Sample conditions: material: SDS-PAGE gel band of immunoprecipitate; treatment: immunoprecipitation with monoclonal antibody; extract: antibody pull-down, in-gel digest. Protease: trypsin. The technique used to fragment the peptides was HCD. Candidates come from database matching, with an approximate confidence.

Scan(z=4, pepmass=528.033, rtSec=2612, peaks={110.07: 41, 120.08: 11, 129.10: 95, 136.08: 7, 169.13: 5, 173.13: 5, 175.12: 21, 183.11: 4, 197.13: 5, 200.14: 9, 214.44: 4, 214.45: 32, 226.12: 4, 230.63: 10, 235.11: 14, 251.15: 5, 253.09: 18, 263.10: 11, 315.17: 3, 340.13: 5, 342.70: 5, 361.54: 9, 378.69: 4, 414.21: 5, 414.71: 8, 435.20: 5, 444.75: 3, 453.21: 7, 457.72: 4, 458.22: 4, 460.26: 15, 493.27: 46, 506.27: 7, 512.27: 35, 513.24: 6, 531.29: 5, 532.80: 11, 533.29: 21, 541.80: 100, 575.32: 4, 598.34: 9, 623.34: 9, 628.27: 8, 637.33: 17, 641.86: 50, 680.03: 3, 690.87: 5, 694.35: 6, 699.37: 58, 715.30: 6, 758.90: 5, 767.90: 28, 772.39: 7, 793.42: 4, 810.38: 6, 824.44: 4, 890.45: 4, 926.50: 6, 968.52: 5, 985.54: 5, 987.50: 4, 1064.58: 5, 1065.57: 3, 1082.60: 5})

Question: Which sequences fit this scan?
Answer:
#1 AKDFIHDSLPPVLTDRER	secure, 99%

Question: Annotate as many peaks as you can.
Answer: {"H immonium": 110.07, "F immonium": 120.08, "internal PV-CO": 169.13, "y1": 175.12, "b2-NH3": 183.11, "internal PV": 197.13, "b2": 200.14, "y5(3+)": 226.12, "y3(2+)": 230.63, "internal DF-CO": 235.11, "internal IH": 251.15, "internal HD": 253.09, "internal DF": 263.10, "b3": 315.17, "internal HDS": 340.13, "y9(3+)": 361.54, "b7(2+)": 414.21, "y7(2+)": 444.75, "internal IHDS": 453.21, "b8(2+)": 457.72, "b8(2+) isotope": 458.22, "y3": 460.26, "y8(2+)": 493.27, "internal DFIH": 513.24, "y9-H2O(2+)": 532.80, "y9-NH3(2+)": 533.29, "y9(2+)": 541.80, "b5": 575.32, "y10(2+)": 598.34, "internal PPVLTD": 623.34, "y16(3+)": 637.33, "y11(2+)": 641.86, "y17(3+)": 680.03, "y12-NH3(2+)": 690.87, "y12(2+)": 699.37, "y6-NH3": 772.39, "b7-NH3": 810.38, "y14(2+)": 824.44, "y8-NH3": 968.52, "y8": 985.54, "y9-H2O": 1064.58, "y9-NH3": 1065.57, "y9": 1082.60}

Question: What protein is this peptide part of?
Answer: Ribosomal oxygenase 1 (RIOX1, Q9H6W3, Homo sapiens), residues 502 to 519.

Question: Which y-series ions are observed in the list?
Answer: y1, y3, y5, y7, y8, y9, y10, y11, y12, y14, y16 and y17.

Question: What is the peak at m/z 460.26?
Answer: The identity of the m/z 460.26 peak is y3: the last 3 residues (RER), charge 1+.

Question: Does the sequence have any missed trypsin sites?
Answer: Missed sites: 2, after K2 and R16.